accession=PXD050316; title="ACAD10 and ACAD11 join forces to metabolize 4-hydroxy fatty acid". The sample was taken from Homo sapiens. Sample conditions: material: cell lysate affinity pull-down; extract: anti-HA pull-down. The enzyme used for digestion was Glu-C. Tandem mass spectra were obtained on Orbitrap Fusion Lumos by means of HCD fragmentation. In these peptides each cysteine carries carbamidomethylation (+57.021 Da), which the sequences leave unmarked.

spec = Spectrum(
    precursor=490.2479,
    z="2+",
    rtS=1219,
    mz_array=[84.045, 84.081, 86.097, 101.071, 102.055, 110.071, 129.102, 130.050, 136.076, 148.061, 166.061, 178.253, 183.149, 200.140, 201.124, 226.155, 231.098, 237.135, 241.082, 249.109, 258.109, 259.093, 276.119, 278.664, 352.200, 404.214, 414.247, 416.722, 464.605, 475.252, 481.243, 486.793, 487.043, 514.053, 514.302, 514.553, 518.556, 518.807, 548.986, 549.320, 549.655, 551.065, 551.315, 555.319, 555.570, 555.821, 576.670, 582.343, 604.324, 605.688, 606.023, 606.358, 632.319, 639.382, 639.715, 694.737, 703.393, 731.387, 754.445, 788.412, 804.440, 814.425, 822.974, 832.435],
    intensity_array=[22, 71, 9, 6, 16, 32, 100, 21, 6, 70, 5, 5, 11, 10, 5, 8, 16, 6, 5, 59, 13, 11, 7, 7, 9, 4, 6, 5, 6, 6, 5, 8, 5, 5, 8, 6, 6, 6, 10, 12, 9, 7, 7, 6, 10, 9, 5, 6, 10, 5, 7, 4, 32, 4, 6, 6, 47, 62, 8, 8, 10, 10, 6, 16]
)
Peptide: GTVRSMVTE
Match confidence: firm
Competing matches: n/a
Chemical formula: C39H70N12O15S
Monoisotopic mass: 978.4804 Da
Error: +0.8 ppm
Share of listed intensity explained: 44%
Bonds covered: 4 of 8
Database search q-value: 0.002
Source protein: Centromere protein V (CENPV, Q7Z7K6)
Protein's organism: Homo sapiens
Precursor neutral mass: 978.481 Da
Residues whose order the peaks leave open: G1-R4, S5-M6
Annotated peaks: 84.045 E-H2O immonium, 102.055 E immonium, 130.050 y1-H2O, 148.061 y1, 231.098 y2-H2O, 249.109 y2, 414.247 b4, 416.722 b8++, 481.243 precursor-H2O++, 604.324 a6, 632.319 b6, 703.393 a7, 731.387 b7, 804.440 a8, 814.425 b8-H2O, 832.435 b8